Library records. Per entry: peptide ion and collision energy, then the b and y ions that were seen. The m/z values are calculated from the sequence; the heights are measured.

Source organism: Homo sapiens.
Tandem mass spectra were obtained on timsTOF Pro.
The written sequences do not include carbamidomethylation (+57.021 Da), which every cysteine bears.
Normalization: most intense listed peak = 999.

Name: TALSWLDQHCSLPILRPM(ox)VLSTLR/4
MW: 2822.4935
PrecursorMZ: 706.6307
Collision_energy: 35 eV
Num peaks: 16
286.176 807 b3
373.208 807 b4
476.283 666 y4
601.358 563 y10^2
688.435 986 y6
706.426 999 y12^2
706.835 551 b12^2
755.361 307 b13^2
762.968 640 y13^2
806.484 577 y14^2
886.500 717 y15^2
932.523 615 y8
955.029 461 y16^2
1019.058 256 y17^2
1052.516 128 b9
1133.114 512 y19^2

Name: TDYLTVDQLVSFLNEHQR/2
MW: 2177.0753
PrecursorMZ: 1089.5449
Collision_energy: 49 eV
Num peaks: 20
303.178 490 y2
380.145 446 b3
440.236 687 y3
493.229 490 b4
569.279 330 y4
594.277 767 b5
683.322 89 y5
693.345 482 b6
796.406 999 y6
808.372 357 b7
936.431 98 b8
943.474 277 y7
1030.506 526 y8
1049.515 312 b9
1129.575 464 y9
1148.583 330 b10
1242.659 384 y10
1370.718 312 y11
1485.745 562 y12
1685.861 89 y14

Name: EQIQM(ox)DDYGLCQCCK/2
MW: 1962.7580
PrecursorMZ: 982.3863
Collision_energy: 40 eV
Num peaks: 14
258.108 822 b2
307.143 961 y2
467.174 594 y3
499.251 999 b4
595.233 658 y4
646.286 569 b5
755.263 645 y5
761.313 670 b6
868.347 126 y6
876.340 607 b7
925.369 619 y7
1209.509 329 b10
1369.540 329 b11
1465.521 379 y11

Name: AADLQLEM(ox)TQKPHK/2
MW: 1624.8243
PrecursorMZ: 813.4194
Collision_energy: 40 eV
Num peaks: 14
258.108 902 b3
284.172 694 y2
371.193 985 b4
381.224 708 y3
499.251 791 b5
509.319 999 y4
612.335 333 b6
738.426 930 y6
741.378 361 b7
885.461 361 y7
888.413 583 b8
1117.519 153 b10
1127.588 291 y9
1255.646 389 y10

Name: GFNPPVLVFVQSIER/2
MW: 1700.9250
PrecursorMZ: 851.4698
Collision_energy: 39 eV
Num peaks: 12
319.140 821 b3
416.193 511 b4
504.278 588 y4
612.314 977 b6
632.336 333 y5
725.398 688 b7
731.405 133 y6
824.466 466 b8
878.473 999 y7
977.541 644 y8
1090.625 111 y9
1286.747 111 y11

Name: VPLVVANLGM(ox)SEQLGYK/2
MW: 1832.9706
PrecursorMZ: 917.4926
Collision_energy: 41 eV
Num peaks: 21
310.176 138 y2
310.213 999 b3
367.198 379 y3
409.281 942 b4
480.282 328 y4
508.349 763 b5
579.386 799 b6
608.340 374 y5
693.429 307 b7
806.513 164 b8
824.415 359 y7
863.535 215 b9
971.450 220 y8
1010.570 236 b10
1028.472 210 y9
1141.556 287 y10
1226.645 61 b12
1255.599 236 y11
1326.636 282 y12
1354.703 51 b13
1425.704 56 y13

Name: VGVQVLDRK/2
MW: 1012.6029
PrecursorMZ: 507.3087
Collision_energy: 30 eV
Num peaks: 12
256.166 508 b3
303.214 384 y2
384.224 892 b4
418.241 303 y3
483.293 268 b5
531.325 999 y4
630.393 571 y5
711.404 348 b7
758.452 749 y6
857.520 580 y7
867.505 259 b8
914.542 410 y8

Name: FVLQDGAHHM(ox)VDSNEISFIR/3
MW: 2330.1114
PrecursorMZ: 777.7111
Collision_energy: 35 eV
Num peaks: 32
247.144 521 b2
288.203 81 y2
360.228 191 b3
435.271 330 y3
488.287 261 b4
503.249 301 b9^2
522.303 422 y4
576.766 239 b10^2
603.314 239 b5
626.301 533 b11^2
635.388 224 y5
683.814 287 b12^2
727.330 202 b13^2
731.372 162 b7
732.351 264 y12^2
764.430 198 y6
800.880 176 y13^2
836.399 239 y14^2
848.873 198 b15^2
864.910 136 y15^2
868.431 129 b8
878.473 180 y7
922.423 323 y16^2
965.505 176 y8
986.453 830 y17^2
1005.490 37 b9
1042.995 999 y18^2
1080.532 275 y9
1092.529 107 y19^2
1152.526 121 b10
1179.600 107 y10
1326.636 235 y11

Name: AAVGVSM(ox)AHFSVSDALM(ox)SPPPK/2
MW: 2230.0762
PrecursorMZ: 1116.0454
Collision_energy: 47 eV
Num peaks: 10
341.218 999 y3
438.271 809 y4
525.303 939 y5
703.344 143 b8
840.403 630 b9
856.460 916 y8
987.472 773 b10
1157.587 250 y11
1244.619 262 y12
1391.688 238 y13

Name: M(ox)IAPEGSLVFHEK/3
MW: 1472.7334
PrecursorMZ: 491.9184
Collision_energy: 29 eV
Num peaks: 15
261.127 170 b2
276.155 239 y2
332.164 53 b3
413.214 841 y3
429.217 190 b4
558.259 166 b5
560.283 748 y4
571.796 368 y10^2
607.314 279 y11^2
659.351 999 y5
702.313 202 b7
772.435 150 y6
859.467 40 y7
916.489 226 y8
1045.531 182 y9

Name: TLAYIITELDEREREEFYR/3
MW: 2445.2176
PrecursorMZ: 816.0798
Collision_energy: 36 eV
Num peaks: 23
215.139 775 b2
286.176 751 b3
449.239 360 b4
450.222 424 y6^2
485.251 320 y3
562.324 368 b5
592.794 719 y8^2
614.293 336 y4
657.315 999 y9^2
743.336 192 y5
771.371 224 y11^2
776.455 400 b7
852.452 344 b14^2
886.416 392 y13^2
905.498 671 b8
942.958 344 y14^2
981.494 519 b16^2
999.500 344 y15^2
1055.029 503 b17^2
1081.032 631 y16^2
1116.550 424 y17^2
1133.609 320 b10
1136.560 719 b18^2